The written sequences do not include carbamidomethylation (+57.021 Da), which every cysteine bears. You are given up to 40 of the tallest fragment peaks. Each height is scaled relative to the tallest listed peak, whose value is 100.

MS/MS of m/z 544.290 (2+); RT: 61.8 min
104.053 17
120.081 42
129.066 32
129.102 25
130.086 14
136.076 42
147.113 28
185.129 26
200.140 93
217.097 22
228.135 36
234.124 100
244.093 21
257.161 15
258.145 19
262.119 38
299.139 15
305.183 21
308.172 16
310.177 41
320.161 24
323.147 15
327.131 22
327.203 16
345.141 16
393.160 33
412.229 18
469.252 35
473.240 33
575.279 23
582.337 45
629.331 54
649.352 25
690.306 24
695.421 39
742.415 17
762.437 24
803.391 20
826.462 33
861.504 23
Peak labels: 147.11 [y1], 412.23 [y3], 469.25 [y4], 582.34 [y5], 695.42 [y6], 826.46 [y7], 262.12 [b2], 393.16 [b3], 129.10 [y1-18], 130.09 [y1-17], 257.16 [y2-18], 258.15 [y2-17], 234.12 [a2], 308.17 [internal IGH], 323.15 [internal GHQ], 104.05 [imm. M], 120.08 [imm. F]
Candidate: NFMIIGHQK
Estimated confidence: 0.99
Mods: none
Formula: C49H78N14O12S
Explained intensity: 44%
Cleavages seen: 6 of 8
Protein match: Acetyl-coenzyme A carboxylase carboxyl transferase subunit alpha (accA, Q8RG99)
Protein positions: 104-112
Taxon: Fusobacterium nucleatum
Residues the ladder does not order: N1-F2, H7-Q8
Probably co-isolated: NIVIGTSVTGK, charge 2, m/z 544.82; its peaks: 228.14 [b2], 305.18 [y3], 327.20 [b3], 649.35 [y7], 762.44 [y8], 861.50 [y9]

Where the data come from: Species: Fusobacterium nucleatum subsp. nucleatum ATCC 23726. Sample conditions: strain: ATCC 23726; material: cells; genome: NZ_CP028109.1. Digest: trypsin. Recorded with HCD fragmentation (instrument: Orbitrap Fusion).